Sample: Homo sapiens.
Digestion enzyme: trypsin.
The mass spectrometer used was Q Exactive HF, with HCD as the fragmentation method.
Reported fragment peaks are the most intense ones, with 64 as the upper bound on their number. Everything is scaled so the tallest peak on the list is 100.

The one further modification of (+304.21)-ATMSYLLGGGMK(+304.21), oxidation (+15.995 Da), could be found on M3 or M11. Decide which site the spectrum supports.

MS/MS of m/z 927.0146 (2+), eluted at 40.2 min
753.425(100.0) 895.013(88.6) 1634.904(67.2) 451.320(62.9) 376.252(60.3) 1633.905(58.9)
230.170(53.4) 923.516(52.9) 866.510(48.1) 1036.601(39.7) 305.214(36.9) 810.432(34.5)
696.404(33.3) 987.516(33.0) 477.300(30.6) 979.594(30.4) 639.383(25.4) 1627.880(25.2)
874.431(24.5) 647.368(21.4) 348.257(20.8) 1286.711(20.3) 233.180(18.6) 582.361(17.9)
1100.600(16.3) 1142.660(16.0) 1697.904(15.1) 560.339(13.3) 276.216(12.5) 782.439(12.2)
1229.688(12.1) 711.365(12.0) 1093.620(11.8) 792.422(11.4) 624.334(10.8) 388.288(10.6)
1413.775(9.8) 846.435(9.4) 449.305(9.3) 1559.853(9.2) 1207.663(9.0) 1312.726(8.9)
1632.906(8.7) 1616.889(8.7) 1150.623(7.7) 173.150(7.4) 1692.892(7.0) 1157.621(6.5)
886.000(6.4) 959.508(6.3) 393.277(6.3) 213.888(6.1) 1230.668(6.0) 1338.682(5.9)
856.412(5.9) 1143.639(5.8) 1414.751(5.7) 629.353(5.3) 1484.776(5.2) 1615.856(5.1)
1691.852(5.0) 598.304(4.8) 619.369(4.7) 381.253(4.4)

The site that agrees with y4 at 696.404, y5 at 753.425 and y6 at 866.510 is M3 and not M11. Modified at M3: (+304.21)-ATM(+15.99)SYLLGGGMK(+304.21).

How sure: 99%
Matched peaks:
| m/z | ion |
|---|---|
| 305.214 | whole tag |
| 348.257 | a1 |
| 376.252 | b1 |
| 449.305 | a2 |
| 451.320 | y1 |
| 477.300 | b2 |
| 560.339 | b3-CH4SO |
| 582.361 | y2 |
| 624.334 | b3 |
| 639.383 | y3 |
| 647.368 | b4-CH4SO |
| 696.404 | y4 |
| 711.365 | b4 |
| 753.425 | y5 |
| 810.432 | b5-CH4SO |
| 846.435 | a5 |
| 856.412 | b5-H2O |
| 866.510 | y6 |
| 874.431 | b5 |
| 895.013 | p-CH4SO^2+ |
| 923.516 | b6-CH4SO |
| 979.594 | y7 |
| 987.516 | b6 |
| 1036.601 | b7-CH4SO |
| 1093.620 | b8-CH4SO |
| 1100.600 | b7 |
| 1142.660 | y8 |
| 1157.621 | b8 |
| 1207.663 | b10-CH4SO |
| 1229.688 | y9 |
| 1312.726 | y10-CH4SO |
| 1413.775 | y11-CH4SO |